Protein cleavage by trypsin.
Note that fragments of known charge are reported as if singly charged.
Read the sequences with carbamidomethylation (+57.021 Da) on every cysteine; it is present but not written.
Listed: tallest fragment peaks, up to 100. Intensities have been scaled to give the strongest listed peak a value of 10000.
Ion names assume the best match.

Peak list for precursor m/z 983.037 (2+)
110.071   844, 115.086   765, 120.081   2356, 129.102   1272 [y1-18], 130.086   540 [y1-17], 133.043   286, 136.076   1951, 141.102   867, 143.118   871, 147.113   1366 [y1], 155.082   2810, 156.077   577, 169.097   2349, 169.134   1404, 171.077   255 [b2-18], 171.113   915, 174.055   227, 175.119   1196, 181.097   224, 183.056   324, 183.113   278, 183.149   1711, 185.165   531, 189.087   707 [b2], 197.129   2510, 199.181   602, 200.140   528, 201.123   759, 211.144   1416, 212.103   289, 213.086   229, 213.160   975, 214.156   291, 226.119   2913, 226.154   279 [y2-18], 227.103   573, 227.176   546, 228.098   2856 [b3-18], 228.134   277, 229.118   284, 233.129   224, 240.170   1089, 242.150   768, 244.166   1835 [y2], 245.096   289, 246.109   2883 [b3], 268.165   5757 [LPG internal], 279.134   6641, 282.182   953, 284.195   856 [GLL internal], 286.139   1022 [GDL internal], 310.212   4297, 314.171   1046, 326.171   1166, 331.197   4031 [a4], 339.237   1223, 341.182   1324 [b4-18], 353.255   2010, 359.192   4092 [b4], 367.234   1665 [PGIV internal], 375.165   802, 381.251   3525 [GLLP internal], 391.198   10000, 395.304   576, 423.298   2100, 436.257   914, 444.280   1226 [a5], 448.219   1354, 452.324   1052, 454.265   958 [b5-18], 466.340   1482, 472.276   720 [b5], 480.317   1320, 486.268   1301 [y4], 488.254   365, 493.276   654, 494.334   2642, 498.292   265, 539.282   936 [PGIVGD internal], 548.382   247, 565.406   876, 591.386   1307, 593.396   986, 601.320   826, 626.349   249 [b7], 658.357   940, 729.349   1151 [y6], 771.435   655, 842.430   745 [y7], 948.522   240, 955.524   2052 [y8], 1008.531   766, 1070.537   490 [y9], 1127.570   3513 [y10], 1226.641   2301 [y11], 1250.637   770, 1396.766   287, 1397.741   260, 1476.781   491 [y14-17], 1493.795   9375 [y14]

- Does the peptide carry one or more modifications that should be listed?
  No, none.

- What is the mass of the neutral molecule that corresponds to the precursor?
  1964.059 Da, found by subtracting 1.00728 from the m/z and multiplying the difference by 2.

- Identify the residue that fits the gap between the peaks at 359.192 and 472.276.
  The gap comes to 113.084. The residue that fits is leucine or isoleucine (L/I), residue mass 113.084.

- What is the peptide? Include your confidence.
  1. STGLLPGIVGDLLQDNQPK [99%]

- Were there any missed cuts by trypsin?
  There are none.